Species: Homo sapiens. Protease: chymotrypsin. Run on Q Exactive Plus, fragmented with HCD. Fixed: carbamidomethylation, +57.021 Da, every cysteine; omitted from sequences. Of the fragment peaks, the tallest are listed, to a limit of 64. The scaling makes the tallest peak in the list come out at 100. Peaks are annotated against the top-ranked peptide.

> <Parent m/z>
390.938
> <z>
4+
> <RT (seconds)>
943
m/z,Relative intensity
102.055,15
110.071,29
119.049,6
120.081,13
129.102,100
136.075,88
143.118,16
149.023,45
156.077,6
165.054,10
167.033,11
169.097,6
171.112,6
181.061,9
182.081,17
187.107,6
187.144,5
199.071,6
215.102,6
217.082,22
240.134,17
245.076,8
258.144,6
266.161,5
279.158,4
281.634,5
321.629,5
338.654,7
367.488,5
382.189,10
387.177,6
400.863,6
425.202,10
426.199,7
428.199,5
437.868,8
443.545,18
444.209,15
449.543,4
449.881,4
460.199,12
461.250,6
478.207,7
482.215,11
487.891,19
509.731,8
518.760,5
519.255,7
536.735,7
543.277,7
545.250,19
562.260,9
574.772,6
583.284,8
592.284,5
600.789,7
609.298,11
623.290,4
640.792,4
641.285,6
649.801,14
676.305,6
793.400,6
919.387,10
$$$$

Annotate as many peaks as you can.
- y1, 182.081
- y3, 425.202
- y4, 562.260
- y4++, 281.634
- y5, 676.305
- y5++, 338.654
- y7, 919.387
- y7++, 460.199
- y8++, 509.731
- y9++, 545.250
- y10++, 609.298
- y12+++, 487.891
- b2, 215.102
- b5, 543.277
- y9-NH3++, 536.735
- y10-NH3++, 600.789
- a2, 187.107
- internal DEKA, 444.209
- imm E, 102.055
- imm H, 110.071
- imm Y, 136.075

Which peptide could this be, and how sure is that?
VDEKAVNENHKDY
Confidence in the match: secure

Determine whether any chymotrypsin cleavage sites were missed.
No site was missed.